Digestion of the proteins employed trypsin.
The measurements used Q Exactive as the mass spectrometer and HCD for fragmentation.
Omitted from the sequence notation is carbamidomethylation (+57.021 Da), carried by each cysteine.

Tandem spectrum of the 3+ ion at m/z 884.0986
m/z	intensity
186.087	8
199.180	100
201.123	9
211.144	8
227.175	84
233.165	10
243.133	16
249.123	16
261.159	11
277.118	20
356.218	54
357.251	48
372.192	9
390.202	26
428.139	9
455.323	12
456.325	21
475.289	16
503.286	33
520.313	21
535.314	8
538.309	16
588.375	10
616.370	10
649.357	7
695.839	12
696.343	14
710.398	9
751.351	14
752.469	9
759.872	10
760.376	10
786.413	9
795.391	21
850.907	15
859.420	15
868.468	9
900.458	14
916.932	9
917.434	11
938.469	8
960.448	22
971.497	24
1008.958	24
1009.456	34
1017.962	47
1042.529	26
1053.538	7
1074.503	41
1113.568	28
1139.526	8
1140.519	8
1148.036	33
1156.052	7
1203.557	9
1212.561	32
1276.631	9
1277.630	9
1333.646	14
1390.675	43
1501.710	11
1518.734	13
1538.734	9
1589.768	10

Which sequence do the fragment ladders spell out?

The precursor's neutral mass is 2649.274 Da, given m/z 884.0986 and charge 3+.

Here is the y series, read from the C-terminus and starting from water plus a proton (19.018):
y? 357.251: +338.233 = residues not identified by this step
y? 520.313: +163.062 = Y
y? 649.357: +129.044 = E
y? 786.413: +137.056 = H
y? 900.458: +114.045 = N
y? 971.497: +71.039 = A
y? 1042.529: +71.032 = A
y? 1113.568: +71.039 = A
y? 1276.631: +163.063 = Y
y? 1333.646: +57.015 = G
y? 1390.675: +57.029 = G
y? 1518.734: +128.059 = Q
y? 1589.768: +71.034 = A
From the last y ion to the whole peptide (MH+): 1060.51 = residues not identified by this step

b series, read from the N-terminus, starting from a proton (1.007):
b2 227.175: +226.168 = possibly L/I + L/I
b3 356.218: +129.043 = E
b4 503.286: +147.068 = F
b5 616.370: +113.084 = L/I

From b 616.370, y 1589.768 and the neutral mass: 445.15 = residues not identified by this step

Partial sequence: {226.168}EFL{445.15}AQGGYAAANHEY{338.233}. Mass does not tell L from I, so L stands for either.

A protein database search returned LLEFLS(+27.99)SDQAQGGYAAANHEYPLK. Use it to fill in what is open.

LL accounts for the 226.168 gap (calc. 226.168).
S(+27.99)SDQ accounts for the 445.15 gap (calc. 445.144).
PLK accounts for the 338.233 gap (calc. 338.232).
Peptide mass: 2649.271 Da (calculated).

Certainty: 0.85
Peak identities: 199.180 (a2), 227.175 (b2), 356.218 (b3), 357.251 (y3), 1017.962 (y19++), 1390.675 (y13), 1074.503 (y20++), 1009.456 (y19-NH3++), 503.286 (b4), 1148.036 (y21++), 1212.561 (y22++), 1113.568 (y10), 390.202 (LEF internal), 1042.529 (y9), 971.497 (y8), 1008.958 (y19-H2O++), 960.448 (y18++), 520.313 (y4), 795.391 (y15++), 277.118 (EF internal), 243.133 (LE internal), 475.289 (a4), 249.123 (EF-CO internal), 850.907 (y16-NH3++), 859.420 (y16++), 751.351 (y14-NH3++), 696.343 (y13++ M+1), 900.458 (y7), 1333.646 (y12), 1518.734 (y14), 695.839 (y13++), 917.434 (y17++ M+1), 261.159 (FL internal), 1501.710 (y14-NH3), 760.376 (y14++ M+1), 233.165 (FL-CO internal), 616.370 (b5), 588.375 (a5), 1589.768 (y15), 759.872 (y14++), 372.192 (LEF-H2O internal), 916.932 (y17++), 786.413 (y6), 1277.630 (y11 M+1), 1276.631 (y11), 1203.557 (y22-H2O++), 186.087 (QG internal), 211.144 (PL internal), 1139.526 (y21-NH3++), 649.357 (y5)